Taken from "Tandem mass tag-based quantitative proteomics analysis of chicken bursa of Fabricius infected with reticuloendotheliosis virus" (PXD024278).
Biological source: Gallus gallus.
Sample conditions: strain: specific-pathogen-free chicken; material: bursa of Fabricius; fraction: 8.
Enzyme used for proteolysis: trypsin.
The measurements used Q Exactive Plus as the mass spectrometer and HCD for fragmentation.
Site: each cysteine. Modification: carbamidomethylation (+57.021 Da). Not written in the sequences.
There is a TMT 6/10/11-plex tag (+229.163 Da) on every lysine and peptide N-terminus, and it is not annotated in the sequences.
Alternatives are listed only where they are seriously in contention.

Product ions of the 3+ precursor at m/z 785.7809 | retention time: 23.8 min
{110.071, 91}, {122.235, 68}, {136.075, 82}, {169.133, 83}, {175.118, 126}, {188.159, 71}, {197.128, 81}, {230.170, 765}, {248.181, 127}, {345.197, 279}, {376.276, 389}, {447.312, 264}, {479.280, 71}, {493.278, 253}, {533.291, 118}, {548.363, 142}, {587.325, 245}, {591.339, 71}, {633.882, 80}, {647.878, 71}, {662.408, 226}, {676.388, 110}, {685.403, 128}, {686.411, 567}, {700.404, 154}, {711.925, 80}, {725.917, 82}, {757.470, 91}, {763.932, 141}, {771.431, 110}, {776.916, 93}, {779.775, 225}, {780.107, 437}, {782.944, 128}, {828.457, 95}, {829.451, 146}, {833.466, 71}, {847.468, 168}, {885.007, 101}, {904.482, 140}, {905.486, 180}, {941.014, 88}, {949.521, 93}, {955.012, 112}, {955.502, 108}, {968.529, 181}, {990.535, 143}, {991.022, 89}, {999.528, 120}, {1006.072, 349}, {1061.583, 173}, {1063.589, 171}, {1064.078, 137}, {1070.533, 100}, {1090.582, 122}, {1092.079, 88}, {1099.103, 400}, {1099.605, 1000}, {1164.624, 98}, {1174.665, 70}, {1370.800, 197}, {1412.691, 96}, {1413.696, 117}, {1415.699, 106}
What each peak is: 376.276 -> y1, 447.312 -> y2, 548.363 -> y3, 662.408 -> y4, 905.486 -> y6, 1061.583 -> y8, 1174.665 -> y9, 1370.800 -> y11, 763.932 -> y12++, 828.457 -> y13++, 885.007 -> y14++, 949.521 -> y15++, 1006.072 -> y16++, 345.197 -> b1, 587.325 -> b3, 700.404 -> b4, 829.451 -> b5, 493.278 -> b6++, 591.339 -> b8++, 647.878 -> b9++, 676.388 -> b10++, 725.917 -> b11++, 782.944 -> b12++, 847.468 -> b13++, 904.482 -> b14++, 955.012 -> b15++, 990.535 -> b16++, 941.014 -> y15-NH3++, 968.529 -> b6-NH3, 533.291 -> b7-NH3++, 1164.624 -> b8-NH3, 779.775 -> prec-H2O+++, 780.107 -> prec-NH3+++, 169.133 -> internal PV-CO, 197.128 -> internal PV, 230.170 -> tag ion
Rank 1: DLEIERPVIGVNENTAK, almost certain, 99%
Mods: only the fixed ones
Formula: C97[13C]8H177N25[15N]2O33
Theoretical neutral mass: 2354.3211 Da
Matched intensity: 59%
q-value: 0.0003
Order taken from the database: P7-V8